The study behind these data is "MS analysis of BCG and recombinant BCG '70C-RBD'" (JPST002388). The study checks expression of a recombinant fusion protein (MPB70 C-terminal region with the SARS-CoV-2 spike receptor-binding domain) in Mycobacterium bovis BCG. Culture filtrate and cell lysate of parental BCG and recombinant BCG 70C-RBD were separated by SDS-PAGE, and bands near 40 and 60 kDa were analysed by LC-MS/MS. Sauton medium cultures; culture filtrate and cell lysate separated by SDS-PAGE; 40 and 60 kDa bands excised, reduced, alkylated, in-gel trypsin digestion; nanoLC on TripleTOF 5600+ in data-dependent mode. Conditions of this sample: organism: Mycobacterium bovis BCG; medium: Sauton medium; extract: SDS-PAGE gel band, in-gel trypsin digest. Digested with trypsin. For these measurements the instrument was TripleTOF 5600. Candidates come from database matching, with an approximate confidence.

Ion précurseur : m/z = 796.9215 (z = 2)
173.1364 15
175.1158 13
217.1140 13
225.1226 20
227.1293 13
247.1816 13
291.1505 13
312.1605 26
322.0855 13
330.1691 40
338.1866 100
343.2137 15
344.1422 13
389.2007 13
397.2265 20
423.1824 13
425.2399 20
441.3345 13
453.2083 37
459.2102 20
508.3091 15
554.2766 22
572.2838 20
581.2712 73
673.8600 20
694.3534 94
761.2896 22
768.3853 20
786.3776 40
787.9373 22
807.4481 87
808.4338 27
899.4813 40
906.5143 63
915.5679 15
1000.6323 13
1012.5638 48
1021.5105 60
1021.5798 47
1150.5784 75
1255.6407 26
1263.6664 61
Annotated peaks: y1 +R at 175.1158; y2 +Y at 338.1866; y3 +D at 453.2083; y4 +Q at 581.2712; y5 +I at 694.3534; y6 +L at 807.4481; y7 +V at 906.5143; y9 +ED at 1150.5784; y10 +L at 1263.6664; b3 +LDT at 330.1691; b5 +LE at 572.2838; b7 +DV at 786.3776; b8 +L at 899.4813; b9 +I at 1012.5638; b11 +QD at 1255.6407; y11-H2O++ at 673.8600; b3-H2O at 312.1605; b4-H2O at 425.2399; b5-H2O at 554.2766; b7-H2O at 768.3853; internal DTLE at 459.2102
Leading candidate: LDTLEDVLIQDYR
Posterior probability: 0.90
PTMs: none
Formula: C70H113N17O25
Theoretical neutral mass: 1591.8094 Da
Error: +12.0 ppm
Bond coverage: 10 of 12
Neutral mass: 1591.828 Da
Order not shown by the fragments: L1-T3